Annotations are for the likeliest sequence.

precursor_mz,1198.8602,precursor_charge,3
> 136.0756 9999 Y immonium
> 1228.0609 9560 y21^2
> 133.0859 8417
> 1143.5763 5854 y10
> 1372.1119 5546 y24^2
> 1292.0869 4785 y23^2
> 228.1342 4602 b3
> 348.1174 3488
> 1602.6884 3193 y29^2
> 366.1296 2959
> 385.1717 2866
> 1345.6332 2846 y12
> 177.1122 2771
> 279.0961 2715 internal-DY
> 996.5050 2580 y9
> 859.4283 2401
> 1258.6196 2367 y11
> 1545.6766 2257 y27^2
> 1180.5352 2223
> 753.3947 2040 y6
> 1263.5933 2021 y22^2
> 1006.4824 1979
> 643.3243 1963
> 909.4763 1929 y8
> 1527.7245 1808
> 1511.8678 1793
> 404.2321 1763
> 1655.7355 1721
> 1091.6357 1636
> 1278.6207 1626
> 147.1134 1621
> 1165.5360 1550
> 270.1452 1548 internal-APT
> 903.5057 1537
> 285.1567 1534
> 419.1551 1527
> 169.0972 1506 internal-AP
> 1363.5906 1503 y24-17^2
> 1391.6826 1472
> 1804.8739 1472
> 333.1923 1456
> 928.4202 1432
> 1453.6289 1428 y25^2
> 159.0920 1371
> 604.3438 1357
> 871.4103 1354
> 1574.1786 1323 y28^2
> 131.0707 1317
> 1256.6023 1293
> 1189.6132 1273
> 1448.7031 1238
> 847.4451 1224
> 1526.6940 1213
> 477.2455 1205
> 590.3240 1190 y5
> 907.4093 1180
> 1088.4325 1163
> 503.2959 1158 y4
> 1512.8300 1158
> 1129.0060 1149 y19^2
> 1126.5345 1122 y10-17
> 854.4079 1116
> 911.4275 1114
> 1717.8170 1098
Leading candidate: GGLYGGPSYC(+57.02)GAPTSQRN(+0.98)DYFSDFSGVYSQISR (confidence 85%); else GGLYGGPSYC(+57.02)GAPTSQ(+0.98)RNDYFSDFSGVYSQISR (confidence 15%)
The doubt is over which residue is modified.
Chemical formula: C157H224N42O54S; Theoretical neutral mass: 3593.5794 Da; Share of listed intensity explained: 51%; Backbone bonds with an ion: 18 of 32; Measured neutral mass: 3593.559 Da

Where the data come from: Digestion of the proteins employed trypsin. Peptides were fragmented with HCD and the spectra were recorded on Q Exactive.